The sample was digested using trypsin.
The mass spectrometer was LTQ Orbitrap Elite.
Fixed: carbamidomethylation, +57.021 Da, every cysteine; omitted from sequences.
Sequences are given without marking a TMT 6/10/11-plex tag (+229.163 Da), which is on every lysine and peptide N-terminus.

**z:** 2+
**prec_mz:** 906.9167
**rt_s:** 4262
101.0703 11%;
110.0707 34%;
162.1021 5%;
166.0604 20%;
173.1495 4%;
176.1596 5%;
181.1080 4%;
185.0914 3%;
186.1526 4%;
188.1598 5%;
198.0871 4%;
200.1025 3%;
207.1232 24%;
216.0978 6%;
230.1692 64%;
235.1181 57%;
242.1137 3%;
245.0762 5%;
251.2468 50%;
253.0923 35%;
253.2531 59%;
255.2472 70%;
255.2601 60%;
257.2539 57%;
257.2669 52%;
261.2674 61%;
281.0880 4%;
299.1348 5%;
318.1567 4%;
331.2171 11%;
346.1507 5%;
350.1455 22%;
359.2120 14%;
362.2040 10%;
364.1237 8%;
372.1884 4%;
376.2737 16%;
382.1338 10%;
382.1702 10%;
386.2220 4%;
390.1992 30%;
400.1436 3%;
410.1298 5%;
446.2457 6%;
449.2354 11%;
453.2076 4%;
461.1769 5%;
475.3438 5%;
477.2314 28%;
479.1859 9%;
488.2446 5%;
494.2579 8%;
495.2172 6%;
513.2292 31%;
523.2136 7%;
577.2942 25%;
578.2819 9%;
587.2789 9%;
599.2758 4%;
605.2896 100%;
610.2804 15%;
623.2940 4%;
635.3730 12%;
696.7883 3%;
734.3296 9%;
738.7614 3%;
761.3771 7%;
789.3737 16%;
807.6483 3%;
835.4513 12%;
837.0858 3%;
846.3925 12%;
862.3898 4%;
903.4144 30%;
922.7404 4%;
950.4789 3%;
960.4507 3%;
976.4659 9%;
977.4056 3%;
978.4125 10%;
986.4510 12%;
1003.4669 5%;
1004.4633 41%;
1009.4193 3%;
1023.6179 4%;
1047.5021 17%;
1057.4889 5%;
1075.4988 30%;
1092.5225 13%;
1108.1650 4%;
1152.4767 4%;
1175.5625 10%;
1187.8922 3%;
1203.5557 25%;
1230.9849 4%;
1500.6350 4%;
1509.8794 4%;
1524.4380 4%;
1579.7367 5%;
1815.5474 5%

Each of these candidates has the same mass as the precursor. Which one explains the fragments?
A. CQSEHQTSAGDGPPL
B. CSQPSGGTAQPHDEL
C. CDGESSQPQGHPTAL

B, that is, CSQPSGGTAQPHDEL. For the b and y ions, the match counts are 3 for A, 11 for B and 1 for C.

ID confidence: 90%
Assignments: y_4 = 513.2292 | y_5 +P = 610.2804 | b_1 +C = 390.1992 | b_2 +S = 477.2314 | b_3 +Q = 605.2896 | b_5 +PS = 789.3737 | b_6 +G = 846.3925 | b_7 +G = 903.4144 | b_8 +T = 1004.4633 | b_9 +A = 1075.4988 | b_10 +Q = 1203.5557 | y_4-18 = 495.2172 | b_3-18 = 587.2789 | b_8-18 = 986.4510 | b_9-18 = 1057.4889 | a_1 = 362.2040 | a_2 = 449.2354 | a_3 = 577.2942 | a_5 = 761.3771 | a_8 = 976.4659 | a_9 = 1047.5021 | a_10 = 1175.5625 | internal GGT-18 = 198.0871 | internal GGT = 216.0978 | internal PSG = 242.1137 | internal PSGG = 299.1348 | internal PHD = 350.1455 | internal HDE-18 = 364.1237 | internal HDE = 382.1338 | internal PHDE = 479.1859 | immonium Q = 101.0703 | immonium H = 110.0707 | whole tag = 230.1692